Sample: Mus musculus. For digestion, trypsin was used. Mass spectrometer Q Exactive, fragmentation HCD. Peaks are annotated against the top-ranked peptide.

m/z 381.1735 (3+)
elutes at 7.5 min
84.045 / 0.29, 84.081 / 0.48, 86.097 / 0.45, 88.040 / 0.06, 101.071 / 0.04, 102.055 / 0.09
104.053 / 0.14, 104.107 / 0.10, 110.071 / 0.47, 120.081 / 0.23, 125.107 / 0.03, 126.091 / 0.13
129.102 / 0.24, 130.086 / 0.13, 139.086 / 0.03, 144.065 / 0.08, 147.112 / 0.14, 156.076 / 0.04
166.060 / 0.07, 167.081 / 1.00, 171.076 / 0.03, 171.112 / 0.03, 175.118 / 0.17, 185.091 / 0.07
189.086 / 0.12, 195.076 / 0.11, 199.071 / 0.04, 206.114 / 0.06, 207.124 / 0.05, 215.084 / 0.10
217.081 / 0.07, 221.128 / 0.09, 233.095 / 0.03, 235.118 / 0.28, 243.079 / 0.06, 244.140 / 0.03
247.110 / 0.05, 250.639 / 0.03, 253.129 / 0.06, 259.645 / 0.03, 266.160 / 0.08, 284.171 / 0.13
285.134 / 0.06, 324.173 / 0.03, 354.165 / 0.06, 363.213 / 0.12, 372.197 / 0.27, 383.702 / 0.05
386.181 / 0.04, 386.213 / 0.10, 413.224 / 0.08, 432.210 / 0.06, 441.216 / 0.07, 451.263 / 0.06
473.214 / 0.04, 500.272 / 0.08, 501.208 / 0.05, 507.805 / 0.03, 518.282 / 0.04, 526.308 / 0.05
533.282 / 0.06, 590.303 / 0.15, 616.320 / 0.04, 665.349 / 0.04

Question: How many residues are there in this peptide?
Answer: Number of residues: 9.

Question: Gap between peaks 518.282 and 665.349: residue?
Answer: A gap of 147.067 fits phenylalanine (F), residue mass 147.068.

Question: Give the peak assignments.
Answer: 84.081 -> imm(K-NH3); 110.071 -> imm(H); 84.045 -> imm(E-H2O); 129.102 -> y1-H2O; 120.081 -> imm(F); 147.112 -> y1; 104.053 -> imm(M); 130.086 -> y1-NH3; 284.171 -> y2; 363.213 -> y3-H2O; 102.055 -> a1; 266.160 -> y2-H2O; 500.272 -> y4-H2O; 441.216 -> y7 2+; 243.079 -> b2-H2O; 88.040 -> imm(D); 432.210 -> y7-H2O 2+; 501.208 -> internal DTFH; 383.702 -> y6 2+; 665.349 -> y5; 518.282 -> y4; 386.181 -> internal TFH; 259.645 -> y4 2+; 233.095 -> a2

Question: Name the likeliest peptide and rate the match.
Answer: EMDTFHPHK
Chance of being right: 0.99
Lower-ranked matches: none

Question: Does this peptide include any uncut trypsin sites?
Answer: Zero.

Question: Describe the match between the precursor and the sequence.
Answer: The computed m/z is 381.1747; the error is therefore -3.1 ppm.

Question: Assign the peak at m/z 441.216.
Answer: The ion at m/z 441.216 is y7 2+, corresponding to the last 7 residues (DTFHPHK), charge 2+.

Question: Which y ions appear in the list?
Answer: y1, y2, y4, y5, y6 and y7.